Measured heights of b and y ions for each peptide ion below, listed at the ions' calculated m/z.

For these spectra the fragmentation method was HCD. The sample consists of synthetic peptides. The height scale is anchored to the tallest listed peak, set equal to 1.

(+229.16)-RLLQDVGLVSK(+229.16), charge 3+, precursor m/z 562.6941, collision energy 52
428.266(1.00) b5 2+
463.308(0.81) y2
376.276(0.34) y1
855.525(0.30) b5
193.639(0.28) b1 2+
562.376(0.27) y3
370.753(0.22) b4 2+
386.271(0.20) b1
612.439(0.16) b3
506.311(0.12) b7 2+
740.498(0.09) b4
306.723(0.07) b3 2+
732.482(0.06) y5
1011.615(0.06) b7
250.181(0.05) b2 2+
477.800(0.05) b6 2+
499.355(0.04) b2
675.460(0.02) y4
954.593(0.02) b6
232.158(0.01) y2 2+
562.853(0.01) b8 2+
1124.699(0.01) b8

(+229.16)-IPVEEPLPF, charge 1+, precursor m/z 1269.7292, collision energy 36
343.254(1.00) b1
263.139(0.52) y2
668.418(0.35) b4
797.461(0.25) b5
539.375(0.17) b3
440.307(0.13) b2
894.513(0.13) b6
1007.597(0.05) b7
376.223(0.03) y3
473.276(0.02) y4
927.482(0.01) y8

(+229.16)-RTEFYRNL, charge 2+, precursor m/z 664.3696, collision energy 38
541.801(1.00) b6 2+
598.822(0.52) b7 2+
942.468(0.48) y7
386.271(0.44) b1
712.378(0.36) y5
616.362(0.32) b3
926.493(0.20) b5
246.145(0.12) y2
402.246(0.12) y3
565.309(0.12) y4
841.420(0.12) y6
763.430(0.08) b4
132.102(0.04) y1
382.219(0.04) b4 2+
463.750(0.04) b5 2+
487.319(0.04) b2